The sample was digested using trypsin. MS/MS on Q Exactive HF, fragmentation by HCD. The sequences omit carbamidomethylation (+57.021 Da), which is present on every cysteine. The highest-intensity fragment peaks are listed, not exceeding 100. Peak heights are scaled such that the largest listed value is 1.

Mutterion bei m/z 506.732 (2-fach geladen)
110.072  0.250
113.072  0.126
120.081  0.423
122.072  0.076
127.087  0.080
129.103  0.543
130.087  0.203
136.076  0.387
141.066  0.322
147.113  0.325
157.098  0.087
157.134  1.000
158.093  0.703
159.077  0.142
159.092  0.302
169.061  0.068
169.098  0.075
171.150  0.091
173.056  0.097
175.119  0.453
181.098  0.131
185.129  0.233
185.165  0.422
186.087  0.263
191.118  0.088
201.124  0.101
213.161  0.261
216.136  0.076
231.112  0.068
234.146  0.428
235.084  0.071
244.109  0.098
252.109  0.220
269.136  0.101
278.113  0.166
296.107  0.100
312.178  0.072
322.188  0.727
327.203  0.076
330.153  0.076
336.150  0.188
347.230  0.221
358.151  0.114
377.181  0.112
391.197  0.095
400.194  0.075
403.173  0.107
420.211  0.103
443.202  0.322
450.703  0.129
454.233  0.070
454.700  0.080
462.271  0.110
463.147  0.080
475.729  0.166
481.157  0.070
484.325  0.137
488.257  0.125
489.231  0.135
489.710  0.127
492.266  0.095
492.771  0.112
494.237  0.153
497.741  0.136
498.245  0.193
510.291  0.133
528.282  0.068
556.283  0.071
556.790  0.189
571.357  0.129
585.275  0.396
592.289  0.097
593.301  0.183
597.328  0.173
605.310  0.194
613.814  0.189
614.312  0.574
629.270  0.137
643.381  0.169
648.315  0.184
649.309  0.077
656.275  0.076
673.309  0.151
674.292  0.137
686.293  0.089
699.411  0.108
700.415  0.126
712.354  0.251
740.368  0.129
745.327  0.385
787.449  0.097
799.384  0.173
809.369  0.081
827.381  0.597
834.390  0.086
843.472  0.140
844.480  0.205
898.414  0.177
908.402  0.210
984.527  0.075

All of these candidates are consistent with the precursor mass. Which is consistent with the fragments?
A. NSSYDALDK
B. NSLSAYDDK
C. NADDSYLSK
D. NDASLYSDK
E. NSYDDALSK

C
b and y ions matched in the spectrum: 2 for A, 2 for B, 9 for C, 3 for D and 5 for E.

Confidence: 99%
What each peak is: 158.093 (a2), 827.381 (y7), 129.103 (y1-H2O), 234.146 (y2), 136.076 (immonium Y), 147.113 (y1), 186.087 (b2), 712.354 (y6), 347.230 (y3), 130.087 (y1-NH3), 898.414 (y8), 597.328 (y5), 510.291 (y4), 809.369 (y7-H2O), 216.136 (y2-H2O), 481.157 (internal DDSY), 169.061 (b2-NH3)